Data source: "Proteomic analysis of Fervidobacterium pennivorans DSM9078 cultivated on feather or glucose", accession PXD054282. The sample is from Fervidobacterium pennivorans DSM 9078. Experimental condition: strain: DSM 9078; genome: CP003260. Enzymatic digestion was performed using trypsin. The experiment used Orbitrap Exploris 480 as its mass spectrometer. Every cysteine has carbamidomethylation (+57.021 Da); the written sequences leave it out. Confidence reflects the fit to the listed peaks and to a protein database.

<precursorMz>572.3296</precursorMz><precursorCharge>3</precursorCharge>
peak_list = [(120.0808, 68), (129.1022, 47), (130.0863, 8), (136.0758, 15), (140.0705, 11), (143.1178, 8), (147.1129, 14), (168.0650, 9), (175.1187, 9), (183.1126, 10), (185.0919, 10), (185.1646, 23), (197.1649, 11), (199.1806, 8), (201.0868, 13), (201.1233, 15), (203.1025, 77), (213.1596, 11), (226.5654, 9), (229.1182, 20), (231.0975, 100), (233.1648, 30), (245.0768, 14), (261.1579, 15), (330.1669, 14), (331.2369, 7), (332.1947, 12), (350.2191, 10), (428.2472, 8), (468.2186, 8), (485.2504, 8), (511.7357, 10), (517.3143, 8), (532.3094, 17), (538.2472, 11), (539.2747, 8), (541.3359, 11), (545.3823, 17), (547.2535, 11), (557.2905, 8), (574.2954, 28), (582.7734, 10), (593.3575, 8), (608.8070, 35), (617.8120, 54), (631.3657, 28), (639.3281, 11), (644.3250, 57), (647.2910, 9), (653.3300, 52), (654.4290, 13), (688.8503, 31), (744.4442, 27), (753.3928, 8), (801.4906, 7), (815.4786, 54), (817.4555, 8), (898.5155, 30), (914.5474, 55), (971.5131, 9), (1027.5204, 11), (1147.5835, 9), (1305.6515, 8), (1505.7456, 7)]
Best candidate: FLEGKELPGIVSIANK
Posterior probability: 0.90
PTMs: none
Formula: C79H131N19O23
Monoisotopic mass: 1713.9665 Da
Bonds covered: 8 of 15
Source protein: Phosphoglycerate kinase (pgk, H9UA74)
Location: 382-397
Organism: Fervidobacterium pennivorans
Precursor neutral mass: 1713.967 Da
Order not shown by the fragments: F1-L2, E3-L7, S12-I13, A14-N15
Ion assignments:
- y1 +K, 147.1129
- y3 +AN, 332.1947
- y5 +SI, 532.3094
- y6 +V, 631.3657
- y8 +GI, 801.4906
- b2 +FL, 261.1579
- b7, 817.4555
- b9 +PG, 971.5131
- y1-18, 129.1022
- y1-17, 130.0863
- y4-17, 428.2472
- a2, 233.1648
- imm. F, 120.0808